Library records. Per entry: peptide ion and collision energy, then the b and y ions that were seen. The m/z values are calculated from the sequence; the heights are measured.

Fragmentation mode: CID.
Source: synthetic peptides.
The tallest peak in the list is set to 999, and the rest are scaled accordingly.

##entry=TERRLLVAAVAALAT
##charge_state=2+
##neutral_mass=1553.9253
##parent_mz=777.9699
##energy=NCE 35
231.0975 : 6 <b2>
304.1867 : 20 <y3>
375.2238 : 10 <y4>
387.1987 : 19 <b3>
434.7718 : 24 <b7^2>
446.2609 : 13 <y5>
470.2903 : 31 <b8^2>
505.8089 : 75 <b9^2>
543.2997 : 32 <b4>
545.3293 : 41 <y6>
555.3431 : 146 <b10^2>
590.8617 : 218 <b11^2>
616.3665 : 24 <y7>
626.3802 : 573 <b12^2>
656.3839 : 51 <b5>
662.9248 : 954 <y13^2>
682.9222 : 840 <b13^2>
687.4036 : 35 <y8>
718.4408 : 999 <b14^2>
727.4461 : 255 <y14^2>
769.4679 : 268 <b6>
786.4720 : 7 <y9>
868.5363 : 33 <b7>
899.5560 : 15 <y10>
939.5734 : 35 <b8>
1010.6105 : 22 <b9>
1012.6401 : 13 <y11>
1109.6790 : 34 <b10>
1168.7412 : 38 <y12>
1180.7161 : 15 <b11>
1251.7532 : 31 <b12>
1324.8423 : 4 <y13>
1364.8373 : 13 <b13>
1435.8744 : 3 <b14>
$$$$

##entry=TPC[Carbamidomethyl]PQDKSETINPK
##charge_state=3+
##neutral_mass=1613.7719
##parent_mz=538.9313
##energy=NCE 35
199.1077 : 74 <b2>
236.1499 : 125 <y4^2>
244.1656 : 173 <y2>
286.6738 : 21 <y5^2>
351.1951 : 20 <y6^2>
358.2085 : 58 <y3>
359.1384 : 84 <b3>
394.7111 : 25 <y7^2>
414.1895 : 42 <b7^2>
456.1911 : 58 <b4>
457.7055 : 124 <b8^2>
458.7585 : 98 <y8^2>
471.2926 : 109 <y4>
516.2720 : 107 <y9^2>
522.2267 : 256 <b9^2>
572.3402 : 308 <y5>
572.7506 : 308 <b10^2>
580.3013 : 48 <y10^2>
584.2497 : 61 <b5>
628.8277 : 999 <y11^2>
629.2926 : 999 <b11^2>
686.3141 : 305 <b12^2>
699.2767 : 282 <b6>
701.3828 : 179 <y6>
708.8430 : 968 <y12^2>
734.8405 : 106 <b13^2>
757.3694 : 361 <y13^2>
788.4149 : 206 <y7>
827.3716 : 136 <b7>
914.4036 : 29 <b8>
916.5098 : 19 <y8>
1031.5367 : 8 <y9>
1043.4463 : 10 <b9>
1144.4939 : 2 <b10>
1256.6481 : 3 <y11>
1257.5780 : 12 <b11>
1371.6208 : 4 <b12>
$$$$

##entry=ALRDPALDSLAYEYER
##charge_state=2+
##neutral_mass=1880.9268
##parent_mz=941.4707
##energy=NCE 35
304.1616 : 6 <y2>
341.2296 : 58 <b3>
456.2565 : 486 <b4>
467.2249 : 108 <y3>
470.2484 : 3 <b9^2>
526.7904 : 3 <b10^2>
553.3093 : 8 <b5>
573.2591 : 1 <y9^2>
596.2675 : 40 <y4>
624.3464 : 17 <b6>
643.8406 : 6 <b12^2>
665.3197 : 3 <y11^2>
708.3619 : 5 <b13^2>
713.8461 : 7 <y12^2>
737.4304 : 59 <b7>
759.3308 : 55 <y5>
771.3596 : 1 <y13^2>
789.8936 : 2 <b14^2>
830.3679 : 58 <y6>
849.4101 : 45 <y14^2>
852.4574 : 935 <b8>
854.4149 : 87 <b15^2>
943.4520 : 1 <y7>
1030.4840 : 999 <y8>
1052.5735 : 29 <b10>
1123.6106 : 70 <b11>
1145.5110 : 110 <y9>
1258.5950 : 51 <y10>
1286.6740 : 48 <b12>
1329.6321 : 16 <y11>
1415.7166 : 127 <b13>
1426.6849 : 659 <y12>
1541.7118 : 68 <y13>
1578.7799 : 16 <b14>
1697.8130 : 1 <y14>
1707.8224 : 79 <b15>
$$$$

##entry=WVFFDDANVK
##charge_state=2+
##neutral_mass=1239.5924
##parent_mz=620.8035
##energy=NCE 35
246.1812 : 11 <y2>
286.1550 : 283 <b2>
360.2242 : 21 <y3>
404.6954 : 1 <y7^2>
431.2613 : 28 <y4>
433.2234 : 89 <b3>
478.2296 : 19 <y8^2>
546.2882 : 41 <y5>
580.2918 : 24 <b4>
661.3151 : 84 <y6>
695.3188 : 19 <b5>
808.3835 : 233 <y7>
810.3457 : 17 <b6>
881.3828 : 7 <b7>
955.4520 : 999 <y8>
995.4258 : 5 <b8>
1054.5204 : 18 <y9>
1094.4941 : 15 <b9>
$$$$

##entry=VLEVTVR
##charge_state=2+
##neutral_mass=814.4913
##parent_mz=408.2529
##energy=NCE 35
175.1190 : 17 <y1>
213.1598 : 368 <b2>
274.1874 : 26 <y2>
302.1767 : 16 <y5^2>
342.2024 : 107 <b3>
358.7187 : 26 <y6^2>
375.2350 : 100 <y3>
441.2708 : 51 <b4>
474.3035 : 188 <y4>
542.3184 : 14 <b5>
603.3461 : 999 <y5>
641.3868 : 5 <b6>
716.4301 : 45 <y6>
$$$$

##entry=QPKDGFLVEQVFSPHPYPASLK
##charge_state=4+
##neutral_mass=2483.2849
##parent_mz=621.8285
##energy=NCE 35
177.6104 : 2 <b3^2>
226.1186 : 26 <b2>
235.1239 : 93 <b4^2>
258.1630 : 53 <y5^2>
260.1969 : 19 <y2>
337.1689 : 22 <b6^2>
337.1870 : 22 <y9^3>
347.2289 : 13 <y3>
354.2136 : 13 <b3>
366.1977 : 14 <y10^3>
388.2211 : 78 <y7^2>
393.7109 : 21 <b7^2>
415.2205 : 21 <y11^3>
418.2660 : 25 <y4>
443.2451 : 55 <b8^2>
448.2433 : 45 <y12^3>
456.7505 : 149 <y8^2>
469.2405 : 80 <b4>
505.2769 : 294 <y9^2>
507.7664 : 136 <b9^2>
515.3188 : 54 <y5>
526.2620 : 32 <b5>
548.7929 : 752 <y10^2>
566.9665 : 256 <y15^3>
571.7957 : 196 <b10^2>
604.6612 : 789 <y16^3>
653.6840 : 44 <y17^3>
657.3317 : 85 <b17^3>
671.8613 : 797 <y12^2>
672.6912 : 233 <y18^3>
673.3304 : 233 <b6>
678.3821 : 31 <y6>
694.8641 : 120 <b12^2>
713.3617 : 55 <b19^3>
735.8906 : 999 <y13^2>
742.3724 : 124 <b20^3>
753.7318 : 139 <y20^3>
775.4349 : 443 <y7>
786.4145 : 85 <b7>
800.4119 : 843 <y14^2>
849.9461 : 292 <y15^2>
855.4359 : 25 <b15^2>
885.4828 : 94 <b8>
903.9623 : 33 <b16^2>
906.4882 : 23 <y16^2>
912.4938 : 45 <y8>
985.4940 : 12 <b17^2>
1008.5331 : 21 <y18^2>
1009.5466 : 38 <y9>
1014.5255 : 37 <b9>
1066.0466 : 7 <y19^2>
1069.5389 : 4 <b19^2>
1096.5786 : 22 <y10>
1142.5841 : 4 <b10>
1241.6525 : 4 <b11>
1470.7739 : 1 <y13>
$$$$

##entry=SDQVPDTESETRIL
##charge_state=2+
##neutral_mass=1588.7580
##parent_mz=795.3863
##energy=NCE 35
245.1860 : 7 <y2>
331.1248 : 111 <b3>
401.2871 : 19 <y3>
430.1932 : 210 <b4>
502.3347 : 38 <y4>
527.2460 : 5 <b5>
532.2669 : 1 <y9^2>
580.7933 : 51 <y10^2>
630.3275 : 30 <y11^2>
631.3774 : 18 <y5>
642.2729 : 7 <b6>
673.2969 : 65 <b12^2>
694.3568 : 40 <y12^2>
718.4094 : 62 <y6>
729.8390 : 259 <b13^2>
743.3206 : 13 <b7>
751.8703 : 5 <y13^2>
847.4520 : 30 <y7>
872.3632 : 29 <b8>
948.4996 : 31 <y8>
959.3953 : 8 <b9>
1063.5266 : 20 <y9>
1088.4379 : 19 <b10>
1160.5793 : 999 <y10>
1189.4855 : 12 <b11>
1259.6478 : 35 <y11>
1345.5867 : 33 <b12>
1387.7063 : 1 <y12>
1458.6707 : 1 <b13>
$$$$

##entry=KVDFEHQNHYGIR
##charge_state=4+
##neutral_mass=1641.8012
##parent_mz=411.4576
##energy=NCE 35
144.6051 : 1 <y2^2>
172.1024 : 1 <b3^2>
173.1159 : 3 <y3^2>
175.1190 : 59 <y1>
228.1707 : 8 <b2>
245.6366 : 9 <b4^2>
253.8014 : 4 <y6^3>
254.6475 : 4 <y4^2>
288.2030 : 74 <y2>
295.4802 : 1 <b7^3>
296.4876 : 4 <y7^3>
310.1579 : 35 <b5^2>
323.1770 : 44 <y5^2>
333.4945 : 1 <b8^3>
342.1739 : 3 <y8^3>
343.1976 : 121 <b3>
345.2245 : 999 <y3>
378.6874 : 43 <b6^2>
380.1985 : 455 <y6^2>
434.2109 : 987 <y10^3>
442.7167 : 31 <b7^2>
444.2278 : 130 <y7^2>
452.5424 : 26 <b11^3>
490.2371 : 77 <b12^3>
490.2660 : 77 <b4>
499.7382 : 206 <b8^2>
508.2878 : 537 <y4>
512.7572 : 252 <y8^2>
568.2676 : 632 <b9^2>
577.2785 : 52 <y9^2>
619.3086 : 41 <b5>
645.3467 : 17 <y5>
649.7993 : 2 <b10^2>
650.8127 : 216 <y10^2>
678.3100 : 5 <b11^2>
708.3262 : 159 <y11^2>
756.3675 : 11 <b6>
759.3896 : 13 <y6>
884.4261 : 2 <b7>
887.4482 : 7 <y7>
998.4690 : 4 <b8>
1024.5071 : 1 <y8>
1153.5497 : 1 <y9>
$$$$

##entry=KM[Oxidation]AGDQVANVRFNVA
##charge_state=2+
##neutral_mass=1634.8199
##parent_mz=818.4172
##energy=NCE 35
276.1376 : 99 <b2>
303.1663 : 12 <y3>
347.1747 : 23 <b3>
373.6787 : 25 <b7^2>
404.1962 : 14 <b4>
409.1973 : 6 <b8^2>
410.2272 : 43 <y7^2>
450.2347 : 43 <y4>
466.2187 : 11 <b9^2>
495.2800 : 24 <y9^2>
519.2231 : 489 <b5>
559.3093 : 19 <y10^2>
593.8035 : 83 <b11^2>
606.3358 : 576 <y5>
616.8228 : 5 <y11^2>
645.3335 : 82 <y12^2>
647.2817 : 70 <b6>
667.3377 : 83 <b12^2>
705.4042 : 283 <y6>
724.3592 : 331 <b13^2>
746.3502 : 215 <b7>
754.3698 : 559 <y14^2>
773.8934 : 890 <b14^2>
890.4843 : 678 <y8>
931.4302 : 82 <b9>
989.5527 : 320 <y9>
1030.4987 : 156 <b10>
1117.6113 : 999 <y10>
1186.5997 : 75 <b11>
1232.6382 : 110 <y11>
1289.6597 : 191 <y12>
1333.6681 : 33 <b12>
1360.6968 : 328 <y13>
1507.7322 : 96 <y14>
$$$$

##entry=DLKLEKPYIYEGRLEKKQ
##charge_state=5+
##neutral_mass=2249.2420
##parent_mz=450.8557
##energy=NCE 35
138.0893 : 23 <y2^2>
147.0764 : 65 <y1>
178.1078 : 2 <y4^3>
179.1103 : 7 <b3^2>
202.1368 : 135 <y3^2>
229.1183 : 234 <b2>
235.6523 : 15 <b4^2>
243.1498 : 34 <b6^3>
266.6581 : 23 <y4^2>
275.1714 : 137 <y2>
275.5007 : 137 <b7^3>
329.8552 : 78 <b8^3>
329.8576 : 78 <y8^3>
357.2133 : 126 <b3>
364.2211 : 41 <b6^2>
367.5499 : 40 <b9^3>
401.2507 : 69 <y6^2>
403.2664 : 147 <y3>
412.7475 : 216 <b7^2>
421.9043 : 195 <b10^3>
421.9067 : 195 <y10^3>
470.2973 : 206 <b4>
476.2611 : 73 <y11^3>
535.9594 : 45 <b13^3>
550.8212 : 535 <b9^2>
594.3246 : 107 <y14^3>
599.3399 : 999 <b5>
616.6682 : 173 <b15^3>
632.3528 : 706 <b10^2>
632.3564 : 706 <y10^2>
645.3930 : 20 <y5>
659.3666 : 19 <b16^3>
696.8741 : 128 <b11^2>
712.4123 : 36 <y17^3>
725.3848 : 9 <b12^2>
727.4349 : 117 <b6>
762.4145 : 145 <y12^2>
801.4941 : 6 <y6>
803.4354 : 9 <b13^2>
824.4876 : 15 <b7>
826.4620 : 8 <y13^2>
858.5156 : 14 <y7>
924.4987 : 5 <b15^2>
947.5253 : 1 <y15^2>
987.5510 : 11 <b8>
987.5582 : 11 <y8>
988.5462 : 9 <b16^2>
1052.5938 : 1 <b17^2>
1100.6350 : 5 <b9>
1150.6215 : 2 <y9>
$$$$

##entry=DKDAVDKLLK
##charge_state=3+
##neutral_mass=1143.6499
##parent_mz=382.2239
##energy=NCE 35
147.1128 : 199 <y1>
180.0817 : 2 <b3^2>
187.1441 : 65 <y3^2>
244.1292 : 67 <b2>
251.1916 : 180 <y4^2>
260.1969 : 106 <y2>
265.1345 : 19 <b5^2>
308.7050 : 91 <y5^2>
358.2393 : 73 <y6^2>
359.1561 : 220 <b3>
373.2809 : 999 <y3>
386.6954 : 10 <b7^2>
393.7578 : 131 <y7^2>
430.1932 : 162 <b4>
443.2375 : 117 <b8^2>
451.2713 : 280 <y8^2>
499.7795 : 255 <b9^2>
501.3759 : 164 <y4>
515.3188 : 55 <y9^2>
529.2617 : 76 <b5>
616.4028 : 259 <y5>
644.2886 : 46 <b6>
715.4713 : 23 <y6>
772.3835 : 13 <b7>
786.5084 : 8 <y7>
885.4677 : 10 <b8>
901.5353 : 3 <y8>
$$$$